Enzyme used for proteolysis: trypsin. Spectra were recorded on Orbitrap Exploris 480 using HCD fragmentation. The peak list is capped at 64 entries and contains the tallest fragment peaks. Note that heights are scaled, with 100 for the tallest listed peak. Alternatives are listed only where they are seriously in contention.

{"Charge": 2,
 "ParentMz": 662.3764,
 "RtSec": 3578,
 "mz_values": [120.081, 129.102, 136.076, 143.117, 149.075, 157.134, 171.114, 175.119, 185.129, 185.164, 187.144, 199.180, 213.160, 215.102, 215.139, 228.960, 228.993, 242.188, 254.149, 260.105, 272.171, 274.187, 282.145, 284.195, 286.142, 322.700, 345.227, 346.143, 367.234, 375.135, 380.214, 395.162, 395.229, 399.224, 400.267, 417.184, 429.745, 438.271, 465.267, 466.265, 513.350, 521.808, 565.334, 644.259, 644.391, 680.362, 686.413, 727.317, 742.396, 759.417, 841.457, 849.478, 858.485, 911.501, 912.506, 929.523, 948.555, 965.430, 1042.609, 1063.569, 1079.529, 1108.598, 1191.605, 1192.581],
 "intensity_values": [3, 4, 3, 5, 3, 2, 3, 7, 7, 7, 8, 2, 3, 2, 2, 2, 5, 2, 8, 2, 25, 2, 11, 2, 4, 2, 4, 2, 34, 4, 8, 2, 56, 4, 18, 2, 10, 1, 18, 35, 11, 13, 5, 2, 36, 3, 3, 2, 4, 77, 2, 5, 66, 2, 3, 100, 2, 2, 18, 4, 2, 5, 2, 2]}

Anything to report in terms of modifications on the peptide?
Yes, it bears cyclisation to pyroglutamate on the N-terminus.

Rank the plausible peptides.
[-17.0265]-QAVIAVDMIKPR
Estimated probability: 99%

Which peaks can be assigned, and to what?
175.12,y1 +R
272.17,y2 +P
400.27,y3 +K
513.35,y4 +I
644.39,y5 +M
759.42,y6 +D
380.21,y6^2
858.49,y7 +V
429.75,y7^2
929.52,y8 +A
465.27,y8^2
1042.61,y9 +I
521.81,y9^2
282.15,b3 +[-17.0265]-QAV
395.23,b4 +I
466.27,b5 +A
565.33,b6 +V
680.36,b7 +D
742.40,y6-NH3
841.46,y7-NH3
254.15,a3
367.23,a4
438.27,a5
143.12,AV-CO internal
157.13,IA-CO internal
171.11,AV internal
185.13,IA internal
185.16,VI-CO internal
213.16,VI internal
215.10,VD internal
242.19,IK internal
284.20,AVI internal
286.14,AVD internal
346.14,VDM internal
399.22,IAVD internal